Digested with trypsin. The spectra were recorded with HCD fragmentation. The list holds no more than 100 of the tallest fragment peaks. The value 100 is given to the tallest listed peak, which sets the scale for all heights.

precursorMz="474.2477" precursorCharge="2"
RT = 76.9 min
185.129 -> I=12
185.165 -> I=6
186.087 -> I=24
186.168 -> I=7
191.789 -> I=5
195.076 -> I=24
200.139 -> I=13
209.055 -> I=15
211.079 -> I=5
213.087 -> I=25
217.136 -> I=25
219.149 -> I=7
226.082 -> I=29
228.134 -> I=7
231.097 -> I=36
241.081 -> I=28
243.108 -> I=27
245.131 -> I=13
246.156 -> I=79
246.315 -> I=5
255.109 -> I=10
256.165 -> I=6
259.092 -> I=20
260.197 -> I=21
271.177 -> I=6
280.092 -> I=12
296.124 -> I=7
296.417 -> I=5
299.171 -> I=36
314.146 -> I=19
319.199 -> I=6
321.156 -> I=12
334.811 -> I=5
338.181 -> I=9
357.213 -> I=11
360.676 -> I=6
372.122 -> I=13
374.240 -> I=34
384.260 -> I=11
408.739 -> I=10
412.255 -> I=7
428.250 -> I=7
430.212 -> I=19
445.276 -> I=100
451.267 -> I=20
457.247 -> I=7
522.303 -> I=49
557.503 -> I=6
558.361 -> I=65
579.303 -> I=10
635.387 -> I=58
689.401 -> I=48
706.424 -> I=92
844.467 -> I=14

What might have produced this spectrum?
EEMLANIK, 99%

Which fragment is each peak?
231.097 [a(2)], 241.081 [b(2)-H2O], 259.092 [b(2)], 260.197 [y(2)], 299.171 [int. LAN], 357.213 [y(3)-NH3], 372.122 [b(3)-H2O], 374.240 [y(3)], 412.255 [int. LANI], 428.250 [y(4)-NH3], 430.212 [int. MLAN], 445.276 [y(4)], 558.361 [y(5)], 689.401 [y(6)]
Looks chimeric with: NQALALYR (2+, m/z 474.77): 243.108 [b(2)], 314.146 [b(3)], 338.181 [y(2)], 451.267 [y(3)], 522.303 [y(4)], 635.387 [y(5)], 706.424 [y(6)]